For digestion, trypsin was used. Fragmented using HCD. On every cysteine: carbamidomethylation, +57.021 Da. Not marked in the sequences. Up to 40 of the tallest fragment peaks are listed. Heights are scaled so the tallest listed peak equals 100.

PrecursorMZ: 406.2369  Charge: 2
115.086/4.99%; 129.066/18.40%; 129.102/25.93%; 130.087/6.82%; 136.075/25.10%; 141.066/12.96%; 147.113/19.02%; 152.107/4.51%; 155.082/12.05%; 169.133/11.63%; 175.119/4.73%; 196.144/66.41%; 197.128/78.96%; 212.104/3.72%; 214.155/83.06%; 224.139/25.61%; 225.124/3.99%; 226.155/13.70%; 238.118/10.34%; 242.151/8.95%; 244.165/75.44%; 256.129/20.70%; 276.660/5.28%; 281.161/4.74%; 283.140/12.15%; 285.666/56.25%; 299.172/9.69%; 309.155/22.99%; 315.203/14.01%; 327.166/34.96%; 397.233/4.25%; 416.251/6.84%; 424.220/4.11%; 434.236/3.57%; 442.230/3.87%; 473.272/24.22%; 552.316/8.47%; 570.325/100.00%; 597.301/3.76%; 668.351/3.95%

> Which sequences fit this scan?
{"QLPGTAPK": 0.99}

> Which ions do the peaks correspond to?
y1-H2O: 129.102
y1-NH3: 130.087
y1: 147.113
int(PG): 155.082
a2: 214.155
b2-H2O: 224.139
b2-NH3: 225.124
y2-H2O: 226.155
int(PGT-H2O): 238.118
b2: 242.151
y2: 244.165
int(PGT): 256.129
y6-H2O++: 276.660
y6++: 285.666
y3: 315.203
int(PGTA): 327.166
prec-H2O++: 397.233
y4: 416.251
int(PGTAP): 424.220
y5: 473.272
y6-H2O: 552.316
y6: 570.325